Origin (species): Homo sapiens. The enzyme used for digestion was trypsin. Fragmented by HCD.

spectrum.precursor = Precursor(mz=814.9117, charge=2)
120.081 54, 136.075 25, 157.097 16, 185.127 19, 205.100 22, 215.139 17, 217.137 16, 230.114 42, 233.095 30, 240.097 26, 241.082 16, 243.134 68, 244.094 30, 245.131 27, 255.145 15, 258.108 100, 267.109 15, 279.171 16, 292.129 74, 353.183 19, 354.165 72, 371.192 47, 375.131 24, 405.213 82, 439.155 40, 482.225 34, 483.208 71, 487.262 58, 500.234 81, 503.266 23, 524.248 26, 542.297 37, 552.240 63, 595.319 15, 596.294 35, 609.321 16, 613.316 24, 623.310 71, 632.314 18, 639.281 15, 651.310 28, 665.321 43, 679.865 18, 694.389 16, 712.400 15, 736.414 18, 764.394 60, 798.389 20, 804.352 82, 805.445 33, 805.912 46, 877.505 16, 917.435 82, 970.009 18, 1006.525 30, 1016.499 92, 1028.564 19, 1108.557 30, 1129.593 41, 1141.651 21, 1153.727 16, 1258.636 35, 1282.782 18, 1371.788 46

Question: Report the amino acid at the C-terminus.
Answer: F = phenylalanine.

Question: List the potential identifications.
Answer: QELEIVIGDEHISF
ID confidence: very strong, 99%

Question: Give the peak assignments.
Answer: 258.108 [b2] | 1016.499 [y9] | 917.435 [y8] | 804.352 [y7] | 500.234 [b4] | 354.165 [b3-NH3] | 483.208 [b4-NH3] | 623.310 [b11-H2O++] | 243.134 [internal-EL] | 120.081 [imm. F] | 371.192 [b3] | 805.912 [p-H2O++] | 230.114 [a2] | 1129.593 [y10] | 439.155 [internal-GDEH] | 596.294 [b5-NH3] | 1258.636 [y11] | 482.225 [b4-H2O] | 1108.557 [b10-H2O] | 240.097 [b2-H2O] | 613.316 [b5] | 503.266 [y4] | 353.183 [b3-H2O] | 632.314 [y5] | 679.865 [b12-H2O++] | 215.139 [internal-EL-CO] | 694.389 [b6-H2O] | 241.082 [b2-NH3] | 595.319 [b5-H2O] | 267.109 [internal-EH] | 712.400 [b6]

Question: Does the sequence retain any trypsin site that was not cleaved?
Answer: Zero.

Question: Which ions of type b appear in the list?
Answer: b2, b3, b4, b5 and b6.

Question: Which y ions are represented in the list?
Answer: y4, y5, y7, y8, y9, y10 and y11.